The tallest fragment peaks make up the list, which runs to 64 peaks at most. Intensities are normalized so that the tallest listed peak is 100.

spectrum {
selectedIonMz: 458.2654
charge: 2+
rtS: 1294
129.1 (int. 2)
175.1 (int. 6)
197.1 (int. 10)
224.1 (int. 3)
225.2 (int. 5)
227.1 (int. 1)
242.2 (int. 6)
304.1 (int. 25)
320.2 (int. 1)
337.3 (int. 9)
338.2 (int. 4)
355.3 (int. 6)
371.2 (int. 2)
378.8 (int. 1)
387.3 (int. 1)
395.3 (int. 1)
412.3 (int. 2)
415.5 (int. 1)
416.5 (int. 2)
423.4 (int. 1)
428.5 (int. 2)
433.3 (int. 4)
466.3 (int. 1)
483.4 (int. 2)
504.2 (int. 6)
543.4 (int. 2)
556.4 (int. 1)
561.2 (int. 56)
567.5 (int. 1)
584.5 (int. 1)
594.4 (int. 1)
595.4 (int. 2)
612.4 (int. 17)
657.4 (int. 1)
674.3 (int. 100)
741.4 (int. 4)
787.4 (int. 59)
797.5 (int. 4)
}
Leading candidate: KLLGAEER
Estimated probability: 99%
Alternative assignments: -
Elemental formula: C39H70N12O13
Monoisotopic mass: 914.5185 Da
Precursor mass error: -2.5 ppm
Cleavages seen: 7 of 7
Neutral mass: 914.516 Da
Explained peaks: y1 (175.1); y2 (304.1); y3 (433.3); y4 (504.2); y5 (561.2); y6 (674.3); y7 (787.4); b2 (242.2); b3 (355.3); b6 (612.4); b7 (741.4); b2-H2O (224.1); b2-NH3 (225.2); b3-H2O (337.3)

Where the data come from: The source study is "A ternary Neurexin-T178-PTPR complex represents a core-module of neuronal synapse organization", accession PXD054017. Species listed for the study: Mus musculus and Rattus norvegicus. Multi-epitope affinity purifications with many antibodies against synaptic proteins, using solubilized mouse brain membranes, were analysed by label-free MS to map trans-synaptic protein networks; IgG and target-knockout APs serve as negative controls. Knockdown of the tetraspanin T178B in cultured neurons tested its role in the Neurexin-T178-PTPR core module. Experimental condition: material: brain membrane fraction; treatment: affinity purification with anti-TAFA2; method: Orbitrap Elite, CID top10. The protein sample was treated with trypsin for digestion. Spectra were acquired by CID fragmentation. Fragment m/z values are accurate only to about 0.5.